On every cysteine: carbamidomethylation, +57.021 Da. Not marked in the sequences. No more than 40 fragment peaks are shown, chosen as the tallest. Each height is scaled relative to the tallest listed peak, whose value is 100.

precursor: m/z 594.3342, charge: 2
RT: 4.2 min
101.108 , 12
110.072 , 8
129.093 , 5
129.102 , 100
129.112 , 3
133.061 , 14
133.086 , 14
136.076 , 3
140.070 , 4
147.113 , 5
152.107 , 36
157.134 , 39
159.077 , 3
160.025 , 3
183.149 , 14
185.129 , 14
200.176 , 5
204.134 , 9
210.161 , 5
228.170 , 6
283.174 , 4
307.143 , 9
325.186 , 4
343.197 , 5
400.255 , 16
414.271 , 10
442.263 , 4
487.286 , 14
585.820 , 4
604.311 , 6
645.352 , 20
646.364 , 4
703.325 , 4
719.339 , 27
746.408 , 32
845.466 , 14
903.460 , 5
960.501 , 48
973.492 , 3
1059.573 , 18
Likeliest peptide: KVDVTGTSK[Crotonyl]GK, almost certain
Modifications: crotonylation on K9 | Chemical formula: C51H90N14O18 | Theoretical neutral mass: 1186.6558 Da | Explained intensity: 60% | Backbone bonds with an ion: 9 of 10 | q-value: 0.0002 | Source protein: Large ribosomal subunit protein uL3 (rplC, P60440) | Observed mass: 1186.654 Da
Peaks accounted for: 129.102 y1-H2O, 960.501 y9, 746.408 y7, 645.352 y6, 1059.573 y10, 400.255 y3, 845.466 y8, 487.286 y4, 101.108 a1, 414.271 a4, 204.134 y2, 228.170 b2, 147.113 y1, 343.197 b3, 210.161 b2-H2O, 200.176 a2, 585.820 prec-NH3++, 442.263 b4, 325.186 b3-H2O

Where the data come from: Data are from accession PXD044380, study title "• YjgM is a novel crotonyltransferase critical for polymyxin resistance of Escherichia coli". Taxonomy: Escherichia coli. The peptides result from digestion with trypsin. These are HCD spectra acquired on Q Exactive.